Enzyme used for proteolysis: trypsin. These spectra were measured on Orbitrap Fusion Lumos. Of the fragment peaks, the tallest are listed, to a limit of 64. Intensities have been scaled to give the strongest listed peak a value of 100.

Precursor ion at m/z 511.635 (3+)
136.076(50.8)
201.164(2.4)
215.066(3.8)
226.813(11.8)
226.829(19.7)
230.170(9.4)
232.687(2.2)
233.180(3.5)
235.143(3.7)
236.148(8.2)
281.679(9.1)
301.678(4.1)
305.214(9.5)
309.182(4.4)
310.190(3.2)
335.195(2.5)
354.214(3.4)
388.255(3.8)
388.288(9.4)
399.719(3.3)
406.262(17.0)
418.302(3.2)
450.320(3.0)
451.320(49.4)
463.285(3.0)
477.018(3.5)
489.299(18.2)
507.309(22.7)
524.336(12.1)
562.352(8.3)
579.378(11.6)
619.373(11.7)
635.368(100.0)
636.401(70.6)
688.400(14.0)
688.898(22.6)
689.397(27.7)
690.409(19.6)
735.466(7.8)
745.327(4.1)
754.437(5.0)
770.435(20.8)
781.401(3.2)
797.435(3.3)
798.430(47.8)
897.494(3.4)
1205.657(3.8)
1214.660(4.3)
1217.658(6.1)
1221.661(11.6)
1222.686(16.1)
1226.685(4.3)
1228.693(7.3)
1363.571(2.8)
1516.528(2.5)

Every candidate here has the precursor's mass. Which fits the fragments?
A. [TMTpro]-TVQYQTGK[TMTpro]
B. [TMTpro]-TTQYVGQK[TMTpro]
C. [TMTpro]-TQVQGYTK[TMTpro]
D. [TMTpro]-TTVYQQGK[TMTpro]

[TMTpro]-TTQYVGQK[TMTpro], choice B. For the b and y ions, the match counts are 2 for A, 9 for B, 2 for C and 5 for D.

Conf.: near certain, 99%
Peak assignments: {"451.320": "y1", "579.378": "y2", "636.401": "y3", "735.466": "y4", "406.262": "b1", "507.309": "b2", "635.368": "b3", "798.430": "b4", "897.494": "b5", "562.352": "y2-NH3", "281.679": "y2-NH3++", "619.373": "y3-NH3", "310.190": "y3-NH3++", "489.299": "b2-H2O", "781.401": "b4-NH3", "770.435": "a4", "136.076": "Y immonium", "305.214": "tag ion"}